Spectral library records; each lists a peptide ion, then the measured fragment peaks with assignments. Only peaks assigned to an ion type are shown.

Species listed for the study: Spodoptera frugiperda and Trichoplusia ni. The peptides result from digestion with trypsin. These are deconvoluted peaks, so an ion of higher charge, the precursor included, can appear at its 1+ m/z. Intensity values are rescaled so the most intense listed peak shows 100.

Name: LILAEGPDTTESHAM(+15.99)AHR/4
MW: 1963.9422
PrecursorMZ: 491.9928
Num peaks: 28
155.082 6 internal GP
157.134 35 internal LA-CO
175.119 37 y1+
185.092 11 internal PD-CO
185.129 36 internal LA
199.181 100 a2+
213.087 10 internal PD
227.176 37 b2+
270.109 9 internal GPD
314.175 6 internal LAE
340.258 7 b3+
383.218 7 y3+
411.296 6 b4+
477.713 11 y8++
537.292 21 y5-CH4SO+
601.290 18 y5+
636.278 26 y11++
684.803 18 y12++
704.317 11 y13-H2O++
738.350 7 y6+
768.833 9 y14-H2O++
777.837 9 y14++
825.382 28 y7+
1055.470 58 y9+
1156.520 49 y10+
1253.532 14 y11-H2O+
1368.601 30 y12+
1425.612 32 y13+
Reliability: 0.99